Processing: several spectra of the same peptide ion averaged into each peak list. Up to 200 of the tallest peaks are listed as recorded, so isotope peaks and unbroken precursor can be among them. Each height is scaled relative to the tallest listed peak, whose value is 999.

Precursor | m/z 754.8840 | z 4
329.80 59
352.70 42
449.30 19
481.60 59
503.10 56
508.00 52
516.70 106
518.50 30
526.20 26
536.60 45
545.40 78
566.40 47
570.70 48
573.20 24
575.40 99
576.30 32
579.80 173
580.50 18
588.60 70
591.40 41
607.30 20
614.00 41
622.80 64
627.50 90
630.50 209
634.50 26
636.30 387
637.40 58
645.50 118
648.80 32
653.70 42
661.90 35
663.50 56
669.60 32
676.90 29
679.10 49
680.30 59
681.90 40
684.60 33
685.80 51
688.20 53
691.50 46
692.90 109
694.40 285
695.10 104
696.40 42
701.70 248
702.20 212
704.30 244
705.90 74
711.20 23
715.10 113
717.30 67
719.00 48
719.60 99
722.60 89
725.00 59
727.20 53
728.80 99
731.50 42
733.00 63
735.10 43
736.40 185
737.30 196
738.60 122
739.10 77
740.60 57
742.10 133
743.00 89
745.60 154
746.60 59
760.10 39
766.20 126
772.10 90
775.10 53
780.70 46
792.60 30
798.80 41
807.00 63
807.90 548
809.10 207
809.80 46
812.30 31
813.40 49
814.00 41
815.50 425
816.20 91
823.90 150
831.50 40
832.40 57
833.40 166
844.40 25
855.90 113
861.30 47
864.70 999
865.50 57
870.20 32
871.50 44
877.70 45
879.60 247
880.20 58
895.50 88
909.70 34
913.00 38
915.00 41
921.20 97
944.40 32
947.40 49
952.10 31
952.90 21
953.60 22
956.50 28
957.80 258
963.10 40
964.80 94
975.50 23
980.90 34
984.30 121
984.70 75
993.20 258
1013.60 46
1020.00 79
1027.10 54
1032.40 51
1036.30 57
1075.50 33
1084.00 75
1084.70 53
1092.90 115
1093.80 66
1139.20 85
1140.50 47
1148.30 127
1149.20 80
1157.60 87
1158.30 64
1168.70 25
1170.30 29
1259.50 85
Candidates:
  RGEM[+15.9949]TIQEAGSILNIKPESLEEGELEK (very strong)
Elemental formula: C127H214N34O48S
Intensity explained: 40%
Residues the ladder does not order: R1-Q7, E8-A9, N14-I15, P17-L20, G23-K27
Annotated peaks: 575.40 is y5 | 833.40 is y7 | 1259.50 is y11 | 630.50 is y11^2 | 694.40 is y12^2 | 807.90 is y14^2 | 864.70 is y15^2 | 921.20 is y16^2 | 964.80 is y17^2 | 993.20 is y18^2 | 832.40 is b7 | 1032.40 is b9 | 516.70 is b9^2 | 645.50 is b12^2 | 701.70 is b13^2 | 815.50 is b15^2 | 879.60 is b16^2 | 636.30 is b12-H2O^2 | 692.90 is b13-H2O^2 | 704.30 is y6 or b6 | 772.10 is y21^3 or b21^3 | 1092.90 is b20^2 or y20^2 | 576.30 is y5+i

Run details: Taxonomy: Schizosaccharomyces pombe. Method used for fragmentation: CID. The fragment scans are low resolution (about ±0.5 m/z).